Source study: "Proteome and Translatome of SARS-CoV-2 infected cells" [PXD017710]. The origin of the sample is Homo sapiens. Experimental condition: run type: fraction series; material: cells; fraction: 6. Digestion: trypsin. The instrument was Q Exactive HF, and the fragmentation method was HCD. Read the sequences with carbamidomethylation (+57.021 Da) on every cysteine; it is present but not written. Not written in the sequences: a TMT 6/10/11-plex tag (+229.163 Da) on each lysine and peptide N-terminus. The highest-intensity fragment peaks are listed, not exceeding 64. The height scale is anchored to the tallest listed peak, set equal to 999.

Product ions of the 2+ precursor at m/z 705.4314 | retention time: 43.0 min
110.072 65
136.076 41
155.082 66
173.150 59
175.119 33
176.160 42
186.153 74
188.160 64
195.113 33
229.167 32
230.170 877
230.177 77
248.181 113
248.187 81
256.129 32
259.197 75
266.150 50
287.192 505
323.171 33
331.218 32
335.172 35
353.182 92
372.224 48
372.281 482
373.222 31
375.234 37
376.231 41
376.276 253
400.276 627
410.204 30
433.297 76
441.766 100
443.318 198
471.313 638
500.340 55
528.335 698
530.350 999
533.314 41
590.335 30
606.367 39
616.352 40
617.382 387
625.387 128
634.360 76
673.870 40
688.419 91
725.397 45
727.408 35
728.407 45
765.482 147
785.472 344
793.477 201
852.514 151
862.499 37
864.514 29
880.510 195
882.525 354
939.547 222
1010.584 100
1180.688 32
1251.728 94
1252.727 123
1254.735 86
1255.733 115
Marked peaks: 530.350 (y3), 230.170 (tag ion), 528.335 (b4), 471.313 (b3), 400.276 (b2), 287.192 (b1), 372.281 (a2), 617.382 (y4), 882.525 (y7), 785.472 (y6), 376.276 (y1), 939.547 (y8), 793.477 (b7), 443.318 (a3), 880.510 (b8), 852.514 (a8), 765.482 (a7), 625.387 (b5), 441.766 (y7++), 1010.584 (y9), 353.182 (internal-PPAS), 688.419 (y5), 433.297 (y2), 259.197 (a1), 155.082 (internal-GP), 500.340 (a4), 266.150 (internal-PPA), 862.499 (b8-H2O), 195.113 (internal-PP), 323.171 (internal-AGPP), 256.129 (internal-PAS), 410.204 (internal-PASPG), 864.514 (y7-H2O)
Hits:
1. GLAGPPASPGK [0.99]
PTMs: only the fixed ones | Formula: C58[13C]8H110N14[15N]2O17 | Mass error: +2.7 ppm | Bond coverage: 10 of 10 | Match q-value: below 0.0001 | Order taken from the database: none